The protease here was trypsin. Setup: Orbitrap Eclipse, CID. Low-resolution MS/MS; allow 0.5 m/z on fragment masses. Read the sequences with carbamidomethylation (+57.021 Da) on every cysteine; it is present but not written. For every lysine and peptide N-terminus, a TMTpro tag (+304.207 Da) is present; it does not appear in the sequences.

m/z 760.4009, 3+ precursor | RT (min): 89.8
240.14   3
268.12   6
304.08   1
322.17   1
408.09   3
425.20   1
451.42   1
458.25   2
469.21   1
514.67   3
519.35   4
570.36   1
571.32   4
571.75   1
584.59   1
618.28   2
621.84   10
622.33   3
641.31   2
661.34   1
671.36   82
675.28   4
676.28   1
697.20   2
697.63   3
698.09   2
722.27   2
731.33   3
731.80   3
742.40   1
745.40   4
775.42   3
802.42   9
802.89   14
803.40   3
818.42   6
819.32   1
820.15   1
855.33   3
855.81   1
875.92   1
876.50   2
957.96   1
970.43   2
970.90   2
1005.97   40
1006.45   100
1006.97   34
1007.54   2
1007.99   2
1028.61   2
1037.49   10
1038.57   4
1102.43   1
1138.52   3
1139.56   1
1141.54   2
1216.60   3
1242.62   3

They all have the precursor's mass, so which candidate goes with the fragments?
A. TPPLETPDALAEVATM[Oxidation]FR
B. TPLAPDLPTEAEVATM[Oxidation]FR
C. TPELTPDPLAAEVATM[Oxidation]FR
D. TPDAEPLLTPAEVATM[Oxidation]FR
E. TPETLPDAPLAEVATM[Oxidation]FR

Select D (TPDAEPLLTPAEVATM[Oxidation]FR). Count the b and y ions that match: 4 for A, 4 for B, 5 for C, 13 for D and 4 for E.

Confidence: 99%
Fragment assignments: 519.35 is y9 2+ | 621.84 is b9 2+ | 671.36 is b4-H2O | 731.33 is y13 2+ | 818.42 is b5 | 819.32 is b5 isotope | 1037.49 is y9 | 1038.57 is y9 isotope | 1138.52 is y10 | 1139.56 is y10 isotope | 1242.62 is b9